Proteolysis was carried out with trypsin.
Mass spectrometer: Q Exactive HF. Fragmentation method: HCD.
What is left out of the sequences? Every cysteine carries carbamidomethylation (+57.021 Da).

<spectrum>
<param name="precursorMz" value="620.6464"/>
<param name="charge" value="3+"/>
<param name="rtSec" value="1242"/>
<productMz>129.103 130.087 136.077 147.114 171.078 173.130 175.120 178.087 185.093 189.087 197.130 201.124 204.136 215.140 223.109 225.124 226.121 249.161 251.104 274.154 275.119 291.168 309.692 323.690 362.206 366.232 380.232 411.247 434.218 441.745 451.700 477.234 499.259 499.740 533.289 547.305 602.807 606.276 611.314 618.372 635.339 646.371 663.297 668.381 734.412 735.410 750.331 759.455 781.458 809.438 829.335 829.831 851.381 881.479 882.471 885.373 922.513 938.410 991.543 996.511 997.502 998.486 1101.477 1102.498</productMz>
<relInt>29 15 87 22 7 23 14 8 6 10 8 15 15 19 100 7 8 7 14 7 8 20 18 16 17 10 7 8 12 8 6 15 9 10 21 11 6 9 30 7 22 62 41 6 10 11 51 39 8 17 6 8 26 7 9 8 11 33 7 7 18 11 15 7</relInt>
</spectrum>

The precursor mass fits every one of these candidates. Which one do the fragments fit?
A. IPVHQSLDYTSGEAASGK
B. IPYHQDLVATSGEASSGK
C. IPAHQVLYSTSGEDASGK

Option C. Matched b and y ions by option: 4 for A, 6 for B and 18 for C.

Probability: 99%
Marked peaks: {"129.103": "y1-H2O", "130.087": "y1-NH3", "136.077": "Y immonium", "147.114": "y1", "171.078": "int(ST-H2O)", "189.087": "int(ST)", "204.136": "y2", "223.109": "int(YS-CO)", "251.104": "int(YS)", "274.154": "b5 2+", "291.168": "y3", "323.690": "b6 2+", "362.206": "y4", "380.232": "b7 2+", "434.218": "int(PAHQ)", "477.234": "y5", "533.289": "int(PAHQV)", "547.305": "b5", "606.276": "y6", "618.372": "a6", "646.371": "b6", "663.297": "y7", "750.331": "y8", "759.455": "b7", "851.381": "y9", "922.513": "b8", "938.410": "y10", "991.543": "b9-H2O", "1101.477": "y11"}